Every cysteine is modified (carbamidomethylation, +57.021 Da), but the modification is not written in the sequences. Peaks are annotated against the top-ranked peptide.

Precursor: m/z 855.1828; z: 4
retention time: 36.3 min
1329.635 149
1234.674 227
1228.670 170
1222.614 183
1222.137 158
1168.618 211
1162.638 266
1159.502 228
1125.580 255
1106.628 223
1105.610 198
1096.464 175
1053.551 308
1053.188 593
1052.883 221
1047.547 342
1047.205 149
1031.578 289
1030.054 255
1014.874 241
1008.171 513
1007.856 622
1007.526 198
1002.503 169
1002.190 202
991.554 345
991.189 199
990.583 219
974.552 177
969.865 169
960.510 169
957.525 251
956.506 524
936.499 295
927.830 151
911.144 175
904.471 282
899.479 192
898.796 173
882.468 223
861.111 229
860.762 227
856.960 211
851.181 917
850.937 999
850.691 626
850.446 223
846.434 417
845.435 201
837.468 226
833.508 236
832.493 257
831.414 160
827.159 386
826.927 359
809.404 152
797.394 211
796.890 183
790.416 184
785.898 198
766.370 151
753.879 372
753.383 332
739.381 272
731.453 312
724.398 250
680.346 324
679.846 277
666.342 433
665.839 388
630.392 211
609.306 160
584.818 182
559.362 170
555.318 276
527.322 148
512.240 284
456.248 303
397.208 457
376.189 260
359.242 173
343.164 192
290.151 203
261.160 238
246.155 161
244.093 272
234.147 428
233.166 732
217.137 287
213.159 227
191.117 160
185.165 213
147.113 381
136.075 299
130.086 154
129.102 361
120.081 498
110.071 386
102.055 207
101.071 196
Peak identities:
y1	147.11
y2	234.15
y3	397.21
y4	512.24
y6	724.40
y7	837.47
y8	974.55
y9	1031.58
y10	1168.62
y10^2	584.82
y17^2	956.51
y18^2	1030.05
y27^3	1052.88
b2	261.16
b3	376.19
b11^2	679.85
b12^2	753.38
b13^2	796.89
b16^2	960.51
b22^3	860.76
b26^3	1007.53
y1-H2O	129.10
y1-NH3	130.09
y8-NH3	957.53
y14-NH3^2	797.39
y16-NH3^2	904.47
a2	233.17
precursor-H2O^4	850.45
precursor-NH3^4	850.69
imm(H)	110.07
imm(F)	120.08
imm(Y)	136.08
b11^2 13C	680.35
b12^2 13C	753.88
precursor-NH3^4 13C	850.94
precursor-NH3^4 13C2	851.18
b26^3 13C	1007.86
Call: LFDANKDRFNHFSLTLNTNHGHILVDYSK isolated at M+1
P(correct): 0.85
Could also be: another sequence or form, probability 0.15
PTMs: none
Chemical formula: C154H230N44O45
Calculated mass: 3415.7062 Da
Explained intensity: 46%
Cleavages seen: 15 of 28
Order not shown by the fragments: L1-F2, A4-H11, L14-L16, N17-N19, L24-V25

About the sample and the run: Source species: Homo sapiens. The digesting enzyme was trypsin. Fragmentation method: HCD.